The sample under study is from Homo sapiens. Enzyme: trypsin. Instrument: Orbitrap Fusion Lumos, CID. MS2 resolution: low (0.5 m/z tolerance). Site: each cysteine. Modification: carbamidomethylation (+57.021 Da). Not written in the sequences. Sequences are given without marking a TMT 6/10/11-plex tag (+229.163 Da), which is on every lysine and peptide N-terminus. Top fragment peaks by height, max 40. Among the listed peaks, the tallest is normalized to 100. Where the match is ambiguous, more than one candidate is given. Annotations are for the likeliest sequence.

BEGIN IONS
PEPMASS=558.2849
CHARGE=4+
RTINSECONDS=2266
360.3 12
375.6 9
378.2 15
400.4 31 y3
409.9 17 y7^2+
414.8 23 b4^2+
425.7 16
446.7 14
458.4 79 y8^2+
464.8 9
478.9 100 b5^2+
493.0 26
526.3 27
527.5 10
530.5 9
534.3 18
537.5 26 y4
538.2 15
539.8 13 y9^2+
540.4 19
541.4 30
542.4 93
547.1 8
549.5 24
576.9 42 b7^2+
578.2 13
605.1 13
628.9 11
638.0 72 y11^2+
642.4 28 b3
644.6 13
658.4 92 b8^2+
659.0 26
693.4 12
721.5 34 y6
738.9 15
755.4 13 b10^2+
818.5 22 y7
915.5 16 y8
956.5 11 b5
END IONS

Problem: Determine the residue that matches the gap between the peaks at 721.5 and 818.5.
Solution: The residue mass of proline (P) is 97.1, which matches the gap of 97.0.

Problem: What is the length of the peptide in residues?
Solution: It contains 16 residues.

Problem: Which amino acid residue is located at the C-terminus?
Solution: It is arginine (R).

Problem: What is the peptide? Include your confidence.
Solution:
- M[+15.9949]QHWQPVYPPPSHPQR (prob. 0.99)

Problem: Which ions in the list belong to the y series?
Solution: y3, y4, y6, y7, y8, y9 and y11.

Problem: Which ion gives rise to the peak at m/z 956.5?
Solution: The peak at m/z 956.5 is assigned to b5, which represents the first 5 residues (MQHWQ), charge 1+.

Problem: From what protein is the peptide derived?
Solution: Protein PRRC2B (PRRC2B, Q5JSZ5), residues 643 to 658.